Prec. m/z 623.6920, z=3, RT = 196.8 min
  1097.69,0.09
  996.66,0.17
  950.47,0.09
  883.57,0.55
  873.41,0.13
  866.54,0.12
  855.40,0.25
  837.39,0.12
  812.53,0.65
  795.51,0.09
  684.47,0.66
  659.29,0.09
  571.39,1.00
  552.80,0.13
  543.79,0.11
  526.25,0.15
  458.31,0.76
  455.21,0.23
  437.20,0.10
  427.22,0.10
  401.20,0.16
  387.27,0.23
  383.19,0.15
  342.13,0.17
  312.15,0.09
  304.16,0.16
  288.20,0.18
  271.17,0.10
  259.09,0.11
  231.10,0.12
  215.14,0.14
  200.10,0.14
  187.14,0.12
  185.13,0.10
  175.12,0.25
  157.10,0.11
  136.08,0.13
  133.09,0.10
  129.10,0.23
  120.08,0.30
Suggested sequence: EETLADLTLAQLLAVLR
Match confidence: 99%
Mods: none; Error: -4.1 ppm; Observed mass: 1868.054 Da; Order not shown by the fragments: T3-D6
Peak annotations:
175.12 y1
185.13 internal LA
187.14 internal TL-CO
200.10 internal AQ
215.14 internal TL
231.10 a2
259.09 b2
271.17 y2-NH3
288.20 y2
342.13 b3-H2O
387.27 y3
401.20 internal TLAD
455.21 b4-H2O
458.31 y4
526.25 b5-H2O
571.39 y5
659.29 b6
684.47 y6
795.51 y7-NH3
812.53 y7
855.40 b8-H2O
866.54 y8-NH3
873.41 b8
883.57 y8
1097.69 y10

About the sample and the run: Sample: Homo sapiens. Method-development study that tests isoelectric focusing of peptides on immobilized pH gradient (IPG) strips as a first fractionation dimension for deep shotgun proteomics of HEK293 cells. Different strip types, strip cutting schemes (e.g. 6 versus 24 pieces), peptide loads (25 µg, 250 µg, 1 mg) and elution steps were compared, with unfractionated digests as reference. Protease for the digest: trypsin. The technique used to fragment the peptides was HCD.